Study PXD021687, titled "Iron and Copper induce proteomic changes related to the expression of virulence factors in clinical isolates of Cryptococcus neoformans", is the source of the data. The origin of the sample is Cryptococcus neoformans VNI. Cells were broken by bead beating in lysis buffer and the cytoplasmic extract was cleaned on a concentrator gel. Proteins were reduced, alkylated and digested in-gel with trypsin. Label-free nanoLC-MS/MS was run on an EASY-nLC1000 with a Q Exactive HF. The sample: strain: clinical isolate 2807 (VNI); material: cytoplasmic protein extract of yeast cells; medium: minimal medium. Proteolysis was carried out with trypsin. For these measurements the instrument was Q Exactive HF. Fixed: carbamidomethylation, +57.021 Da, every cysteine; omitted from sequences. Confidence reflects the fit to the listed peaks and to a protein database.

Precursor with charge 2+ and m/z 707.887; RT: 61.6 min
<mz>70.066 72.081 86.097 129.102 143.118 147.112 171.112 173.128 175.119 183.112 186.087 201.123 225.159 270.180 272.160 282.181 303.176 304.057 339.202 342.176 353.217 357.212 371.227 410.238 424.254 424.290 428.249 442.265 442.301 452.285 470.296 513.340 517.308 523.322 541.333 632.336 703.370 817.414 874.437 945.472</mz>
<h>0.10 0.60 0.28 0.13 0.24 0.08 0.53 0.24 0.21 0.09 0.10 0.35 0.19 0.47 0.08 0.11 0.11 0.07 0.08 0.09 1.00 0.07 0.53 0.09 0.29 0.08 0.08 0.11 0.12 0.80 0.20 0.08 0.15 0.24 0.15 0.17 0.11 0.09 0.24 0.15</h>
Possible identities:
1. GIVTVAGNADTLQR, 0.99
Modifications: none
Share of listed intensity explained: 83%
Backbone bonds with an ion: 11 of 13
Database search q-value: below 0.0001
Protein match: Alpha 1,2-mannosyltransferase (CNAG_00873, J9VP95)
Protein positions: 254-267
Peak assignments:
* 72.08 = immonium V
* 86.10 = immonium L/I
* 143.12 = a2+
* 171.11 = b2+
* 173.13 = VT-CO internal
* 175.12 = y1+
* 183.11 = VT-H2O internal
* 186.09 = NA internal
* 201.12 = VT internal
* 270.18 = b3+
* 272.16 = TVA internal
* 303.18 = y2+
* 342.18 = VAGN internal
* 353.22 = b4-H2O+
* 371.23 = b4+
* 442.30 = a5+
* 452.29 = b5-H2O+
* 470.30 = b5+
* 513.34 = a6+
* 517.31 = y4+
* 523.32 = b6-H2O+
* 541.33 = b6+
* 632.34 = y5+
* 703.37 = y6+
* 817.41 = y7+
* 874.44 = y8+
* 945.47 = y9+